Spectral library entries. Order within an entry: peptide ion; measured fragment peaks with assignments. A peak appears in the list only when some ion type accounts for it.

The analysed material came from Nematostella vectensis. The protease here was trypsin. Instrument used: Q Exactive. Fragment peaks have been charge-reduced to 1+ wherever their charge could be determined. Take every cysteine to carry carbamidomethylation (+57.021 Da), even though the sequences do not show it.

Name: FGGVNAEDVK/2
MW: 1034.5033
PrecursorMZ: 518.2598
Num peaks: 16
72.081 20 Imm-V
84.045 5 Imm-E-H2O
84.081 10 Imm-K-NH3
87.056 9 Imm-N
102.055 5 Imm-E
120.081 100 Imm-F
129.102 26 y1-H2O
130.086 7 y1-NH3
147.113 14 y1
177.102 10 a2
205.096 10 b2
246.181 10 y2
262.119 12 b3
675.329 13 y6
831.414 7 y8
888.442 8 y9
Conf.: 0.99

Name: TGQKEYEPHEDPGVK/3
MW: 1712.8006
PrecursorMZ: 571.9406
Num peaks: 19
129.102 31 y1-H2O
130.086 13 y1-NH3
147.113 18 y1
155.081 7 int(PG)
159.076 6 b2
235.119 9 int(PH)
254.150 11 int(PGV)
287.134 6 b3
382.136 5 int(HED)
400.255 100 y4
479.188 26 int(PHED)
644.324 5 y6
836.378 19 b7
878.436 30 y8
1070.494 11 b9
1297.540 11 b11-NH3
1314.558 71 b11
1468.633 7 b13
1713.808 32 precursor
Conf.: 0.99